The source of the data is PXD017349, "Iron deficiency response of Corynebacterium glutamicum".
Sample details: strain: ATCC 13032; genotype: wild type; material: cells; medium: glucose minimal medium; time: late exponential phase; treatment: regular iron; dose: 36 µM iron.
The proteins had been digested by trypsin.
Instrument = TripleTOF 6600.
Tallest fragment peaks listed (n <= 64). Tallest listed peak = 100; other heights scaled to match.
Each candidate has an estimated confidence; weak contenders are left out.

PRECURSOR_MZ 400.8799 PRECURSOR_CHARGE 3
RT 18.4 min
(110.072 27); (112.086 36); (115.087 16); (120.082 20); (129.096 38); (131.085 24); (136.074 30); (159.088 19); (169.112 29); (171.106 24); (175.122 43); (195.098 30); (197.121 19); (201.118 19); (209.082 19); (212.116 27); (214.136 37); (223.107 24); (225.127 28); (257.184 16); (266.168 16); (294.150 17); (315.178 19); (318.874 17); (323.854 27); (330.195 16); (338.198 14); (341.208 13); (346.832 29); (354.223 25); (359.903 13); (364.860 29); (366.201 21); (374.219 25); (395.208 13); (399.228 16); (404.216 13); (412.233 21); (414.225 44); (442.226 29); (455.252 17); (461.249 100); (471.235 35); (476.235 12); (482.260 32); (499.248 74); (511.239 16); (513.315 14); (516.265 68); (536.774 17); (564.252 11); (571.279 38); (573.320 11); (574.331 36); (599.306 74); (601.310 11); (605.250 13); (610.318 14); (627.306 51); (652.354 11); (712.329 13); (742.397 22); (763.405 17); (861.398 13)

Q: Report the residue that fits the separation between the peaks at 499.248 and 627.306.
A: Here the gap is 128.058, a match for glutamine (Q) with its residue mass of 128.059.

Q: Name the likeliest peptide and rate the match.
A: RGPMGQLSAQR - 99%

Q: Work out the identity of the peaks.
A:
175.122 y1
374.219 y3
395.208 p-NH3^3+
442.226 b4
461.249 y4
499.248 b5
574.331 y5
627.306 b6
742.397 y7-NH3

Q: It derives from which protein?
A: UDP-N-acetylmuramoyl-L-alanyl-D-glutamate--2,6-diaminopimelate ligase (murE, Q8NNN0), residues 399 to 409.

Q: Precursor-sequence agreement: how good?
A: The m/z calculates to 400.8804, so the error is -1.2 ppm.

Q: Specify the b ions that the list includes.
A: b4, b5 and b6.